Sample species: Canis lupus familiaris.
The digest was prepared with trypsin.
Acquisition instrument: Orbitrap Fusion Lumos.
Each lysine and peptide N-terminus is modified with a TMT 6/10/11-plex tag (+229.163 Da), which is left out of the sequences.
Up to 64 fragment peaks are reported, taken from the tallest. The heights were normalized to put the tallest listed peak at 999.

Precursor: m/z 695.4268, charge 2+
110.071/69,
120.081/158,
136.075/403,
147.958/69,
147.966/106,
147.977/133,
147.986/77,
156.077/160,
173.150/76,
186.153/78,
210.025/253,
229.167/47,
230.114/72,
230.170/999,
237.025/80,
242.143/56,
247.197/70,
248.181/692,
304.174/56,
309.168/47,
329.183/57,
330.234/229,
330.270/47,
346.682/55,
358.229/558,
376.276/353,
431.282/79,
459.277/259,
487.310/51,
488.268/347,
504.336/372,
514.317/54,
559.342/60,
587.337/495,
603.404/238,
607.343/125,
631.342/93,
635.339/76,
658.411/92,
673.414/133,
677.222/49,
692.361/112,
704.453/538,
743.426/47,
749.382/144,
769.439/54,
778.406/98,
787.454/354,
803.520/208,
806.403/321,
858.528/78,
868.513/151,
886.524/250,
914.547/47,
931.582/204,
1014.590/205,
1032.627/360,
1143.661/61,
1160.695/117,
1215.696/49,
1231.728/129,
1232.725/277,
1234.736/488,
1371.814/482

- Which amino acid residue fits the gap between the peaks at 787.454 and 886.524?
  Gap 99.070: valine (V), residue mass 99.068.

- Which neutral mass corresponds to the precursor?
  1388.839 Da, i.e. (m/z − 1.00728) × 2.

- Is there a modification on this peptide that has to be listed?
  No, there is none to report.

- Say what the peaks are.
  [(230.170, "tag ion"), (358.229, "b1"), (704.453, "y4"), (587.337, "b3"), (504.336, "y2"), (1032.627, "y7"), (787.454, "b5"), (376.276, "y1"), (459.277, "b2"), (886.524, "b6"), (603.404, "y3"), (330.234, "a1"), (803.520, "y5"), (1014.590, "b7"), (931.582, "y6"), (868.513, "b6-H2O"), (431.282, "a2"), (858.528, "a6"), (230.114, "internal-TQ"), (559.342, "a3"), (329.183, "internal-TQV"), (769.439, "b5-H2O"), (487.310, "y2-NH3"), (914.547, "y6-NH3")]

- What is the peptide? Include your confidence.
  QTQVTVQK
Probability correct: 99%

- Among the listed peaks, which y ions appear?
  y1, y2, y3, y4, y5, y6 and y7.

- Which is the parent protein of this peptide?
  UV radiation resistance associated (UVRAG, A0A8C0SW64), residues 208 to 215.